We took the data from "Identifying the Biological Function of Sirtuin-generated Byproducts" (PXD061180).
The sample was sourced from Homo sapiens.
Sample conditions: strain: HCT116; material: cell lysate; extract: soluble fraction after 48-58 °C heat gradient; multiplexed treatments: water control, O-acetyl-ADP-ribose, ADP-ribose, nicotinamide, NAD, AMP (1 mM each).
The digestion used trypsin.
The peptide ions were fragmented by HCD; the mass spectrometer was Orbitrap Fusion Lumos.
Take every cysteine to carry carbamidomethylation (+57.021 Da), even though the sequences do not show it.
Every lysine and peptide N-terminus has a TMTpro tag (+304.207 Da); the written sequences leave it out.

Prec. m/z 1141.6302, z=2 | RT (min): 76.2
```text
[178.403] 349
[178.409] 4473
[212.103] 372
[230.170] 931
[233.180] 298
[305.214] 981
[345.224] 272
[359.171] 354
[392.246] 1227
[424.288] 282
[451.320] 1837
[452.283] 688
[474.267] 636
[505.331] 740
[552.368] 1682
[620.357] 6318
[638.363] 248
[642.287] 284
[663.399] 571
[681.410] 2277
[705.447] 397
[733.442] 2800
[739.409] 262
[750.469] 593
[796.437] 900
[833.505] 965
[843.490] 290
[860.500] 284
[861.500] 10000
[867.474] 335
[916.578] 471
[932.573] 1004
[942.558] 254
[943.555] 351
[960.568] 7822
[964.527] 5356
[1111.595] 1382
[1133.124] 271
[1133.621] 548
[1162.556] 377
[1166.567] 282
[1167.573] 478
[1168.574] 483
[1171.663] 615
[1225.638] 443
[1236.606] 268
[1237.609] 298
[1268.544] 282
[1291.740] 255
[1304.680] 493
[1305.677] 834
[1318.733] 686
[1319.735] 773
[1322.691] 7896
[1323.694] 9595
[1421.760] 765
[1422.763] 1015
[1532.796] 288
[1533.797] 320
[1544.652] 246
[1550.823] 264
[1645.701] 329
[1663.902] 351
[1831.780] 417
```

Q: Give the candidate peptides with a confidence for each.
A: SLDIQVPNFPADETK, probability 0.99

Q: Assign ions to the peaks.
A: 212.103 [int PN], 305.214 [cleaved tag], 359.171 [int PNF], 392.246 [b1], 451.320 [y1], 505.331 [b2], 552.368 [y2], 620.357 [b3], 642.287 [int PNFPAD], 663.399 [y3-H2O], 681.410 [y3], 705.447 [a4], 733.442 [b4], 796.437 [y4], 833.505 [a5], 843.490 [b5-H2O], 861.500 [b5], 867.474 [y5], 932.573 [a6], 942.558 [b6-H2O], 960.568 [b6], 964.527 [y6], 1111.595 [y7], 1133.124 [precursor-NH3^2], 1133.621 [precursor-NH3^2+i], 1171.663 [b8], 1225.638 [y8], 1304.680 [y9-H2O], 1318.733 [b9], 1319.735 [b9+i], 1322.691 [y9], 1323.694 [y9+i], 1421.760 [y10], 1422.763 [y10+i], 1532.796 [y11-NH3], 1533.797 [y11-NH3+i]

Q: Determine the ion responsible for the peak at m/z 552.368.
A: It is y2 at m/z 552.368: the last 2 residues (TK), charge 1+.

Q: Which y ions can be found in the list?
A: y1, y2, y3, y4, y5, y6, y7, y8, y9 and y10.